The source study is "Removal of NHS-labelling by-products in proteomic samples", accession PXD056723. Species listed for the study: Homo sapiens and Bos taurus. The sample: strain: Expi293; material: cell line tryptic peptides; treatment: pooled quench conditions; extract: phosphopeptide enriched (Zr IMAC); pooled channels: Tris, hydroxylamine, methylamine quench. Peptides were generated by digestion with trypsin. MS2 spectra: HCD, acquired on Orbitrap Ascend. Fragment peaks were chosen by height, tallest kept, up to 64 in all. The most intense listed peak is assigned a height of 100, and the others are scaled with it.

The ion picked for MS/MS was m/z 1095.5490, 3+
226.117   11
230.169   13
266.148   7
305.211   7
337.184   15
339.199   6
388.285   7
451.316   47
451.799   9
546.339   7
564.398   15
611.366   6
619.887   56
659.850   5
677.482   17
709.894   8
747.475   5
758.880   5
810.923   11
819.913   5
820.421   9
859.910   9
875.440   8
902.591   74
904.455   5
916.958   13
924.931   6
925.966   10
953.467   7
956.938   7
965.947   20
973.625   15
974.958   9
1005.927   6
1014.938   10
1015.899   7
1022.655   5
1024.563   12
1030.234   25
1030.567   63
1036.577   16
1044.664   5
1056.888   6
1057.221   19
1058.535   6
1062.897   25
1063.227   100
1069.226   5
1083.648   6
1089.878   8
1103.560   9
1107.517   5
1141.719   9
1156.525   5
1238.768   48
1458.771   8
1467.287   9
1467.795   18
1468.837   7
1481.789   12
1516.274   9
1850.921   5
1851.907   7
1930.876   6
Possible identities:
- (+304.21)-K(+304.21)RES(+79.97)ES(+79.97)ESDETPPAAPQLIK(+304.21)	90%
- (+304.21)-K(+304.21)RES(+79.97)ESES(+79.97)DETPPAAPQLIK(+304.21)	5%
Too few site-determining ions to place the modification firmly.
Formula: C117[13C]21H231N29[15N]6O51P2; Calculated mass: 3283.6560 Da; Explained intensity: 46%; Cleavages seen: 10 of 19; Species: Homo sapiens; Neutral mass: 3283.625 Da
Explained peaks, assuming the first: 226.12 PQ internal; 266.15 PPA internal; 305.21 tag ion; 337.18 PPAA internal; 339.20 PQL internal; 451.32 y(1); 451.80 y(5)(2+); 546.34 b(4)-98(2+); 564.40 y(2); 619.89 y(9)(2+); 659.85 b(5)(2+); 677.48 y(3); 758.88 b(7)-98(2+); 859.91 b(9)-98(2+); 902.59 y(5); 973.63 y(6); 974.96 b(11)-98(2+); 1014.94 b(11)-18(2+); 1022.66 b(3); 1044.66 y(7); 1062.90 prec-98(3+); 1089.88 prec-17(3+); 1107.52 b(14)-98(2+); 1141.72 y(8); 1238.77 y(9)